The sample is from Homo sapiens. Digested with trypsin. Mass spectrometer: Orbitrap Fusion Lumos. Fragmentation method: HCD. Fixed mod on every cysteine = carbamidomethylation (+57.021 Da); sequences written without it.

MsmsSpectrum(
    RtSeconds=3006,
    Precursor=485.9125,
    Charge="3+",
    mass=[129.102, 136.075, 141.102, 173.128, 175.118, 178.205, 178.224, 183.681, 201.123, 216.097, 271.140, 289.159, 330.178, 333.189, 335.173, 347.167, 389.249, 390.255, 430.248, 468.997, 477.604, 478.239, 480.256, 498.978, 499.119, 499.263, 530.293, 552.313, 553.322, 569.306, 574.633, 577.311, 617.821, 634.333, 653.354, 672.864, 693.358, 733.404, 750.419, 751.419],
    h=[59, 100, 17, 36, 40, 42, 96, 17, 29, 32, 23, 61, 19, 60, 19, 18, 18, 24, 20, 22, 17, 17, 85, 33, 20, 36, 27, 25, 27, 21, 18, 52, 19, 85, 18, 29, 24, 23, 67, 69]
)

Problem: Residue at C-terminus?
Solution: R = arginine.

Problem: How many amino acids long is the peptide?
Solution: 12 residues long.

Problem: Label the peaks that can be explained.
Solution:
m/z 175.118: y1
m/z 333.189: y3
m/z 480.256: y4
m/z 577.311: y5
m/z 289.159: y5²⁺
m/z 634.333: y6
m/z 330.178: b2
m/z 530.293: b4
m/z 693.358: b5
m/z 136.075: Y immonium

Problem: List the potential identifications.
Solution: SK[GG]TVYEGPFASR
Certainty: high, 99%